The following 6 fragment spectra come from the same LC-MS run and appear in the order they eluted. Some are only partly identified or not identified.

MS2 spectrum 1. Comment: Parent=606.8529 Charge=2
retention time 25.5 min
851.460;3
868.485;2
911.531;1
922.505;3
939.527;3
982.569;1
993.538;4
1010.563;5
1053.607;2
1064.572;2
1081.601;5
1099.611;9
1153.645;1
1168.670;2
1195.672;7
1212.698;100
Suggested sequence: RVRFATHAAAL
Estimated confidence: 0.90
Close rivals: none
Elemental formula: C54H89N19O13
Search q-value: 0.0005
Observed mass: 1211.691 Da
Peak annotations: 851.460 (b7-NH3), 868.485 (b7), 911.531 (a8), 922.505 (b8-NH3), 939.527 (b8), 982.569 (a9), 993.538 (b9-NH3), 1010.563 (b9), 1053.607 (a10), 1064.572 (b10-NH3), 1081.601 (b10), 1212.698 (p)

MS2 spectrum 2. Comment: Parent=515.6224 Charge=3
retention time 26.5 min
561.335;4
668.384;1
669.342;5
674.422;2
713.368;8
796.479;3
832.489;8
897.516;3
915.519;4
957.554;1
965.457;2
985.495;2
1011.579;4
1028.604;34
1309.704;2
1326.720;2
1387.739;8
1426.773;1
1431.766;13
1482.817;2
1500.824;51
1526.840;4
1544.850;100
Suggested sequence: TPRRSDSAISVRSL
Estimated confidence: 0.90
Close rivals: none
Elemental formula: C63H113N23O22
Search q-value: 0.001
Observed mass: 1543.845 Da
Peak annotations: 561.335 (y5), 674.422 (y6), 713.368 (b6), 832.489 (y8), 1309.704 (b12-NH3), 1326.720 (b12), 1426.773 (y13-NH3), 1544.850 (p)

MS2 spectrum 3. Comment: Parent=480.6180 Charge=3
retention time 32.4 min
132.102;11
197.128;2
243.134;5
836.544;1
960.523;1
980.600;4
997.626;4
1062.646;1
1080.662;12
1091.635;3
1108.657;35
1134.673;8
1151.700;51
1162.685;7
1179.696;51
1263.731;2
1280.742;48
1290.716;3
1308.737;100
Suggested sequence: LPRTVIRGSQAEL
Estimated confidence: 0.90
Close rivals: none
Elemental formula: C62H110N20O19
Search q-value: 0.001
Observed mass: 1438.832 Da
Peak annotations: 132.102 (y1), 243.134 (y2-H2O), 836.544 (b7), 980.600 (b9), 1080.662 (a10), 1091.635 (b10-NH3), 1108.657 (b10), 1151.700 (a11), 1179.696 (b11), 1280.742 (a12), 1290.716 (b12-H2O), 1308.737 (b12)

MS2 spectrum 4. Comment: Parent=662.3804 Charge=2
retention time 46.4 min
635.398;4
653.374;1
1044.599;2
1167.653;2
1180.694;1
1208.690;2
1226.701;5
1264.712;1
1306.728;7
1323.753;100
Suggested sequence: none found
Observed mass: 1322.746 Da

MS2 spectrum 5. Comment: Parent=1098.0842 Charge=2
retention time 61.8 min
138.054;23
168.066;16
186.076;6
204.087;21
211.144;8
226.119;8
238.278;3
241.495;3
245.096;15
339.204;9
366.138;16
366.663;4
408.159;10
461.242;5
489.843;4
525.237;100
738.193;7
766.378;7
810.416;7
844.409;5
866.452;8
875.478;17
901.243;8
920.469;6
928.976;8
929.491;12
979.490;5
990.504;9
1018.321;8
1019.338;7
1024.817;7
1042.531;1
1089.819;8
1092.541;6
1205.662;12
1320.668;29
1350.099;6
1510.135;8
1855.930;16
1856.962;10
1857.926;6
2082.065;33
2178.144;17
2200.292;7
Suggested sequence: IPQPSNEVNLLDSKTIQGEL
Estimated confidence: 0.90
Close rivals: none
Elemental formula: C95H159N25O34
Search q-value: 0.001
Observed mass: 2194.154 Da
Peak annotations: 211.144 (b2), 339.204 (b3), 766.378 (b7), 810.416 (b15-NH3^2+), 866.452 (b16-H2O^2+), 875.478 (y8), 920.469 (y17-NH3^2+), 928.976 (y17^2+), 979.490 (b9), 990.504 (y9), 1205.662 (b11), 1320.668 (b12), 1856.962 (y17), 2082.065 (y19)

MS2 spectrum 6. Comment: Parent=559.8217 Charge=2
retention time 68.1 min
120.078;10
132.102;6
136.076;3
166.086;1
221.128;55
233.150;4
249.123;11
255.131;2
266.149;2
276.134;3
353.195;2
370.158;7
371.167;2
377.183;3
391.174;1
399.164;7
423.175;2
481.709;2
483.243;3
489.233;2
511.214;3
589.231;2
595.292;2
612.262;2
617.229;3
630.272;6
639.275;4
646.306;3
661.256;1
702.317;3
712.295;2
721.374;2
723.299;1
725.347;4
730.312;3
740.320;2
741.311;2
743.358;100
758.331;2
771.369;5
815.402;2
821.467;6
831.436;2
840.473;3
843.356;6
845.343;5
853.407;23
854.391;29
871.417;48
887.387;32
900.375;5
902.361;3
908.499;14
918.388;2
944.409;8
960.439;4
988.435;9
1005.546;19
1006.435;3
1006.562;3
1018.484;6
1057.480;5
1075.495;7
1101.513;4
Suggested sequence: IPSSWRLLF
Estimated confidence: 0.90
Close rivals: none
Elemental formula: C55H83N13O12
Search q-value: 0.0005
Observed mass: 1117.629 Da
Peak annotations: 166.086 (y1), 821.467 (y6), 840.473 (b7), 908.499 (y7), 1005.546 (y8)

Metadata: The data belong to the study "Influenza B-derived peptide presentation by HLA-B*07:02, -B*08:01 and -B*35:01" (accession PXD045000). The specimen is from Homo sapiens. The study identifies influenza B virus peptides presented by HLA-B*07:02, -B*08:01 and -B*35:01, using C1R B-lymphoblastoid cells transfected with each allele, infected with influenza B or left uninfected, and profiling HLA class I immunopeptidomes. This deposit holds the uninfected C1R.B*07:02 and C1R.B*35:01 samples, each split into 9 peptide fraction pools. Cryomilled cell lysis, HLA-I immunoaffinity purification with W6/32, acid elution, RP-HPLC fractionation pooled into 9 pools, iRT peptides spiked; DDA LC-MS/MS on Q Exactive Plus. Recorded for this sample: strain: C1R.B*07:02; material: B-lymphoblastoid cells; genotype: transfected with HLA-B*07:02; treatment: uninfected; extract: HLA class I peptides immunopurified with W6/32 antibody; fraction: pool 5. Enzyme field: none; sample not digested.